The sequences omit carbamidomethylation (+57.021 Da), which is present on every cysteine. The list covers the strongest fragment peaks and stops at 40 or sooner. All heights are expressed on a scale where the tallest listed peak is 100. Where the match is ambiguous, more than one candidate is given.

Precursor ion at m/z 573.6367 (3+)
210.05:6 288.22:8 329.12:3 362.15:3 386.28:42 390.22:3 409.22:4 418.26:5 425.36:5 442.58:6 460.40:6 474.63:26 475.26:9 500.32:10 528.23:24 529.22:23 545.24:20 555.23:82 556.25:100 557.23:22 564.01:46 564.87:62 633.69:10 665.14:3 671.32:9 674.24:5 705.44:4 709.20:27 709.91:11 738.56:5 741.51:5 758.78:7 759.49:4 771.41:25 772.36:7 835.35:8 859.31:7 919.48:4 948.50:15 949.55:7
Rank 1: SDVPEHVAIPETTVPK
Reliability: 0.99
Modifications: none; Explained intensity: 35%
Interpreted peaks:
210.05 6 unassigned
288.22 8 unassigned
329.12 3 unassigned
362.15 3 unassigned
386.28 42 y_7++
390.22 3 unassigned
409.22 4 b_8-H2O++
418.26 5 b_8++
425.36 5 unassigned
442.58 6 unassigned
460.40 6 unassigned
474.63 26 b_9++
475.26 9 unassigned
500.32 10 a_5 or y_14-H2O+++
528.23 24 b_5
529.22 23 unassigned
545.24 20 y_5
555.23 82 unassigned
556.25 100 unassigned
557.23 22 unassigned
564.01 46 unassigned
564.87 62 unassigned
633.69 10 unassigned
665.14 3 b_6
671.32 9 unassigned
674.24 5 y_6
705.44 4 unassigned
709.20 27 y_13++
709.91 11 unassigned
738.56 5 b_14++
741.51 5 unassigned
758.78 7 y_14++
759.49 4 unassigned
771.41 25 y_7
772.36 7 y_7 13C
835.35 8 b_8
859.31 7 unassigned
919.48 4 unassigned
948.50 15 b_9
949.55 7 b_9 13C

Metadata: This sample is of Arabidopsis thaliana origin. Protease: trypsin. Instrument | LTQ Orbitrap Velos. MS2 resolution: low (0.5 m/z tolerance).